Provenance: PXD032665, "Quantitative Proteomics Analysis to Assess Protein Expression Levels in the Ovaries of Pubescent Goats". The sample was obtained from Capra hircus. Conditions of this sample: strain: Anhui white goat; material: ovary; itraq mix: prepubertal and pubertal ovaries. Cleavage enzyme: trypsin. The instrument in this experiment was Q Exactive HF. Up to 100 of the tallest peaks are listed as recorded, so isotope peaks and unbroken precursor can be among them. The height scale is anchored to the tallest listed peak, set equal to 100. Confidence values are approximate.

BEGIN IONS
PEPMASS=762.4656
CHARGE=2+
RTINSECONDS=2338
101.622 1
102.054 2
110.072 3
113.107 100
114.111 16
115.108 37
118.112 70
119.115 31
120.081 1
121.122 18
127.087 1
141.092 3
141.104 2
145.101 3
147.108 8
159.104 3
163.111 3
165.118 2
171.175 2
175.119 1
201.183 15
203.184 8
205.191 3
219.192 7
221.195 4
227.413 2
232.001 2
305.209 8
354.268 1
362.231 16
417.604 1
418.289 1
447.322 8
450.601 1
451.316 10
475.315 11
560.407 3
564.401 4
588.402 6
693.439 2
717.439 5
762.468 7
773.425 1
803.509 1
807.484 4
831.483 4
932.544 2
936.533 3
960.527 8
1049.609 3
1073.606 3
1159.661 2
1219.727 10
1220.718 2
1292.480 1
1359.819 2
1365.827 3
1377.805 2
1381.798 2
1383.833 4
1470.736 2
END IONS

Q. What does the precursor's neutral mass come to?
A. 1522.917 Da, calculated as (m/z − 1.00728) × 2.

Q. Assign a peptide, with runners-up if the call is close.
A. (itraq8)-GLLENELK(itraq8)
Probability correct: 99%

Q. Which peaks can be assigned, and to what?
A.
* 113.107 = reporter ion
* 118.112 = reporter ion
* 115.108 = reporter ion
* 119.115 = reporter ion
* 121.122 = reporter ion
* 114.111 = reporter ion
* 362.231 = b1
* 475.315 = b2
* 451.316 = y1
* 447.322 = a2
* 305.209 = intact tag
* 960.527 = b6
* 762.468 = p(2+)
* 588.402 = b3
* 717.439 = b4
* 831.483 = b5
* 564.401 = y2
* 807.484 = y4
* 1049.609 = y6
* 1073.606 = b7
* 560.407 = a3
* 936.533 = y5
* 693.439 = y3
* 102.054 = imm E